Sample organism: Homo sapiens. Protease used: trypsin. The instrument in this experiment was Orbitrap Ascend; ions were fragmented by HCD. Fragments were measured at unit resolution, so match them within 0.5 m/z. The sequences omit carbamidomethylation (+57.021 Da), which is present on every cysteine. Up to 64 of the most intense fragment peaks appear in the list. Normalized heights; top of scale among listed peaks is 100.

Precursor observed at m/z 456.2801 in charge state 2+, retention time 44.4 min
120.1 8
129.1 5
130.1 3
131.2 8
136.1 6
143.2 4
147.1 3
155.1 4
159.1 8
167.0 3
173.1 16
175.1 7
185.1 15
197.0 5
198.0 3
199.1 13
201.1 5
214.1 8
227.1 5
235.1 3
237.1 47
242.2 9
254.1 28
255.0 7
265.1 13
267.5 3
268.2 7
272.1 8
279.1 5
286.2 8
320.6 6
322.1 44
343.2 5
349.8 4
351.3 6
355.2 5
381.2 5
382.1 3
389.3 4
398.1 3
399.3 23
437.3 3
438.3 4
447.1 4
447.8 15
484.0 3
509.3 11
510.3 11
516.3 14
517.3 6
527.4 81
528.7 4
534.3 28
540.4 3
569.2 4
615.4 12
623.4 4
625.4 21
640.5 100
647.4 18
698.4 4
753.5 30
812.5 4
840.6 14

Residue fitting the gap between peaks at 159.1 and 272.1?
Delta = 113.0; match: leucine or isoleucine (L/I) (residue mass 113.1).

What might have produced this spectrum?
ASLLQLTR[Label:13C(6)15N(4)] (99%)

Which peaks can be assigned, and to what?
a2 131.2; b2 159.1; y1 185.1; b3-18 254.1; y2-18 268.2; b3 272.1; y2 286.2; y3 399.3; y4-18 509.3; y4-17 510.3; y4 527.4; y5-17 623.4; y5 640.5; y6 753.5; y7 840.6

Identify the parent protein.
Kinetochore protein Spc24 (SPC24, Q8NBT2), residues 99 to 106.

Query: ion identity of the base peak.
Ion y5 is the peak at m/z 640.5: the last 5 residues (LQLTR), charge 1+.

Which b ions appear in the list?
b2 and b3.

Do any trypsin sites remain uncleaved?
The peptide contains none.